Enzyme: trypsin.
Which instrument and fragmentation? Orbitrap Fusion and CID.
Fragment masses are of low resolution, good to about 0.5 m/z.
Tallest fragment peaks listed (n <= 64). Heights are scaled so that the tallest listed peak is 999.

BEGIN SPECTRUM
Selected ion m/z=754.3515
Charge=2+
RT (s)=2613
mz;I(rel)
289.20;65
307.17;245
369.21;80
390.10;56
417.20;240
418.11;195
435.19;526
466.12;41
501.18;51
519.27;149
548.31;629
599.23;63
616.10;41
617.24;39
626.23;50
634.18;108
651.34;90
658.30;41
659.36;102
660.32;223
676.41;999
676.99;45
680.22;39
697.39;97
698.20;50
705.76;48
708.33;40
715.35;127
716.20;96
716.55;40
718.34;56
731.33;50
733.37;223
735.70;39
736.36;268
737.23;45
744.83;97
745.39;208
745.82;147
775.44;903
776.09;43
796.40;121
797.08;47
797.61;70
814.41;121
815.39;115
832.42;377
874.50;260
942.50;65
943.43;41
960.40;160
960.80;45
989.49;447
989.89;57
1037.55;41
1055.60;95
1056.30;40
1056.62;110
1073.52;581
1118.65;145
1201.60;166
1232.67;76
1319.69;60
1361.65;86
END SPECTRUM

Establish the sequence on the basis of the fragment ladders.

The precursor m/z of 754.3515 at charge 2+ translates to a neutral mass of 1506.688 Da.

The y series goes from the C-terminus, and its starting value is water plus a proton (19.018):
y2 307.17: +288.15 = tentatively C(+57.02) + K/Q, order unknown
y3 435.19: +128.02 = K/Q
y4 548.31: +113.12 = L/I
y5 676.41: +128.10 = K/Q
y6 775.44: +99.03 = V
y7 874.50: +99.06 = V
y8 989.49: +114.99 = D
y9 1118.65: +129.16 = E
y10 1232.67: +114.02 = N
y11 1319.69: +87.02 = S
Delta mass, final y ion to intact peptide (MH+): 188.01 = tentatively G + M, or S + T, order unknown

b series from the N-terminal end, starting value H+ (1.007):
b ion 390.10: +389.09 = a gap, not read here
b ion 519.27: +129.17 = E
b ion 634.18: +114.91 = D
b ion 733.37: +99.19 = V
b ion 832.42: +99.05 = V
b ion 960.40: +127.98 = K/Q
b ion 1073.52: +113.12 = L/I
b ion 1201.60: +128.08 = K/Q
b ion 1361.65: +160.05 = C(+57.02)
Last b ion to whole peptide (MH+, less water): 128.04 = K/Q

That gives [188.01 Da]SNEDVV(K/Q)L(K/Q)C(+57.02)(K/Q); these steps do not settle the rest. L stands for leucine or isoleucine, which have the same mass.

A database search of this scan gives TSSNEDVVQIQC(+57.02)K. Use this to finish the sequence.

188.01 Da is TS, whose residues add up to 188.080.
The peptide's calculated mass is 1506.698 Da.

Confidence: firm
Peak identities: 676.41 is y5; 775.44 is y6; 548.31 is y4; 1073.52 is b10; 435.19 is y3; 989.49 is y8; 832.42 is b8; 874.50 is y7; 307.17 is y2; 417.20 is y3-H2O; 733.37 is b7; 660.32 is y11++; 745.39 is parent-H2O++; 1201.60 is b11; 960.40 is b9; 519.27 is b5; 1118.65 is y9; 715.35 is b7-H2O; 814.41 is b8-H2O; 634.18 is b6; 659.36 is y5-NH3; 1055.60 is b10-H2O; 651.34 is y11-H2O++; 1361.65 is b12; 1232.67 is y10; 289.20 is y2-H2O; 942.50 is b9-H2O; 1319.69 is y11; 390.10 is b4; 501.18 is b5-H2O; 658.30 is y5-H2O